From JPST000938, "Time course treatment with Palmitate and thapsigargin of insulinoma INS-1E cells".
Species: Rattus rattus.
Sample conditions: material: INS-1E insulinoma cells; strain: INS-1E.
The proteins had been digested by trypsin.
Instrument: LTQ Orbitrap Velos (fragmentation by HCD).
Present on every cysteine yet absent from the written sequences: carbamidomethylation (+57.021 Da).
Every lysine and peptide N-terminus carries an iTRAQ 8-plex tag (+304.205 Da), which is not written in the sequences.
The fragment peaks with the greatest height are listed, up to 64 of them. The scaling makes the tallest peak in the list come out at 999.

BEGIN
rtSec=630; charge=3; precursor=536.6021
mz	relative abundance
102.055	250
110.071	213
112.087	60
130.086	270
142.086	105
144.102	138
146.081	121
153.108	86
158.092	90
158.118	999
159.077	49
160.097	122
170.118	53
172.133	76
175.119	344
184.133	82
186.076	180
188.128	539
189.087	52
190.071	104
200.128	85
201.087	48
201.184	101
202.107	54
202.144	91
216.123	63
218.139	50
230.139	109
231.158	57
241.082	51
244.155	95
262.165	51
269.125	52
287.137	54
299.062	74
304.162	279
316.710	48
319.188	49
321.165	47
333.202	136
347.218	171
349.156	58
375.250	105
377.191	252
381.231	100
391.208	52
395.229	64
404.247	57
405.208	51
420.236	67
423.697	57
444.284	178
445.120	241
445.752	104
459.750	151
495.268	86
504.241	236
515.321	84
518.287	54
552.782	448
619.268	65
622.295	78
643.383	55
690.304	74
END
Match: RAQEEADAEER - firm
Modified residues: only the fixed ones
Explained intensity: 28%
Backbone bonds with an ion: 7 of 10
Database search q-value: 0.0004
From protein: Neurosecretory protein VGF (Vgf, P20156)
Measured neutral mass: 1606.784 Da
Identified fragments:
m/z 102.055: imm. E
m/z 112.087: imm. R-NH3
m/z 158.092: y1-NH3
m/z 175.119: y1
m/z 231.158: b1^2+
m/z 287.137: y2-NH3
m/z 304.162: y2
m/z 395.229: b4^2+
m/z 459.750: b5^2+
m/z 495.268: b6^2+
m/z 504.241: y4
m/z 515.321: b2-NH3
m/z 552.782: b7^2+
m/z 619.268: y5
m/z 643.383: b3-NH3
m/z 690.304: y6